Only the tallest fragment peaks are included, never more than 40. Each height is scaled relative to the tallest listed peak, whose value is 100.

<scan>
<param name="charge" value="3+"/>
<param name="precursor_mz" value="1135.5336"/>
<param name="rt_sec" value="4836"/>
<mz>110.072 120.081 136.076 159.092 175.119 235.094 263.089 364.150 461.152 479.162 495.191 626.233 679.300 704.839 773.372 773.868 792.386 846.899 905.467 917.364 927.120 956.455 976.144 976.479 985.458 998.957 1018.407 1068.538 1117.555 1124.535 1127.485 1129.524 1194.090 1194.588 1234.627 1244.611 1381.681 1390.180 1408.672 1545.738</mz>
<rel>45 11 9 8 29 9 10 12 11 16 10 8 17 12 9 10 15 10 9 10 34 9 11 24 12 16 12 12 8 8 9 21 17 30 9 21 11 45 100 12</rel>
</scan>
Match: MMSEFPGHTGPVNVVEFHPNEYLLASGSSDR (prob. 90%)
PTMs: none
Chemical formula: C149H222N40O48S2
Mass error: +5.5 ppm
Explained intensity: 79%
From protein: Katanin p80 WD40 repeat-containing subunit B1 (KATNB1, Q9BVA0)
Residues: 181-211
Neutral mass: 3403.579 Da
Assignments: {"Imm-H": 110.07, "Imm-F": 120.08, "Imm-Y": 136.08, "y1": 175.12, "a2": 235.09, "b2": 263.09, "internal SEF": 364.15, "b4-H2O": 461.15, "b4": 479.16, "internal MSEF": 495.19, "b5": 626.23, "y7": 679.30, "y13(2+)": 704.84, "y14(2+)": 773.37, "y14(2+)+i": 773.87, "y8": 792.39, "y15(2+)": 846.90, "y9": 905.47, "b8": 917.36, "b18(2+)": 998.96, "b9": 1018.41, "y10": 1068.54, "precursor-H2O(3+)": 1129.52, "y22(2+)": 1194.09, "y22(2+)+i": 1194.59, "y23(2+)": 1244.61, "y26(2+)": 1390.18, "y13": 1408.67, "y14": 1545.74}

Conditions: The origin of the sample is Homo sapiens. Sample conditions: material: bladder tissue; method: LC-MS/MS, Q Exactive HF. The protein sample was treated with trypsin for digestion. MS/MS fragmentation: HCD.